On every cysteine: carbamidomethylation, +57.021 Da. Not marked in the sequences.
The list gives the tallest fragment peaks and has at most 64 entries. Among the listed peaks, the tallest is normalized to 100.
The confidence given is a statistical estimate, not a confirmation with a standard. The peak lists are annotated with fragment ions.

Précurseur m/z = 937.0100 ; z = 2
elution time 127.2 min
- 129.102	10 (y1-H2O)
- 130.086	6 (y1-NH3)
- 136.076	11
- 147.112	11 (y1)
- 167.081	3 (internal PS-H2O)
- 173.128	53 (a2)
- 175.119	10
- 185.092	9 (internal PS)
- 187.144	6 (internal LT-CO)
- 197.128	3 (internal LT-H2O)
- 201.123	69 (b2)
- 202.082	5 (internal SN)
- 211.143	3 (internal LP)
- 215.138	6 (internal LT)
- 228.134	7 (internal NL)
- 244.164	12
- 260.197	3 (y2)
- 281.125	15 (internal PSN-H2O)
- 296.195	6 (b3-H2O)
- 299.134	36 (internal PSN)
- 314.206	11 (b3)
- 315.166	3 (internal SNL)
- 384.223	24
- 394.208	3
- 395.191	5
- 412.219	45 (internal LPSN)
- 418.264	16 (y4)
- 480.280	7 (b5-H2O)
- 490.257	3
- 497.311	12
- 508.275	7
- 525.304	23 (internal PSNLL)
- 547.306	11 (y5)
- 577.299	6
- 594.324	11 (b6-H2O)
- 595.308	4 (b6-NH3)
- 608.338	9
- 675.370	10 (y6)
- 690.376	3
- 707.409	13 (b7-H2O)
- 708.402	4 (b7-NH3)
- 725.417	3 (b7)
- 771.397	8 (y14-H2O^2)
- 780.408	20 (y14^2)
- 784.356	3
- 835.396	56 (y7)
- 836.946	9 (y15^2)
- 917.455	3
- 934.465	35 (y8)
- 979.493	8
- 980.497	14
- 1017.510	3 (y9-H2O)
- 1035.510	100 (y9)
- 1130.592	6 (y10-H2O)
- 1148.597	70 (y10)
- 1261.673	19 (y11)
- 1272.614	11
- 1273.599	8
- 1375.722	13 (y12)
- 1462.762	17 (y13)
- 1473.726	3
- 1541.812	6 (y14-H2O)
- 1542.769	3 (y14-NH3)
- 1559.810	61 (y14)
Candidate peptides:
- SILPSNLLTVCQEGTLK (prob. 99%)
Modifications: only the fixed ones
Molecular formula: C81H141N21O27S
Monoisotopic mass: 1872.0026 Da
Mass error: +1.5 ppm
Cleavages seen: 14 of 16
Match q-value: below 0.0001
Protein: Phosphatidylinositol 4-kinase alpha (Pi4ka, E9Q3L2)
Protein's organism: Mus musculus
Order taken from the database: S1-I2, G14-T15

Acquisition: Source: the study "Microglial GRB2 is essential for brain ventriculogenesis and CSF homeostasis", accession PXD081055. The sample was obtained from Mus musculus. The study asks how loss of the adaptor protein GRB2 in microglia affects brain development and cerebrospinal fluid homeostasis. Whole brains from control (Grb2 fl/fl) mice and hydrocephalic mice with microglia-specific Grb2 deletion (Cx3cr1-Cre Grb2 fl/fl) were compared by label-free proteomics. Proteins were proteolysed with trypsin. Fragmentation was carried out by HCD, with Q Exactive Plus as the instrument.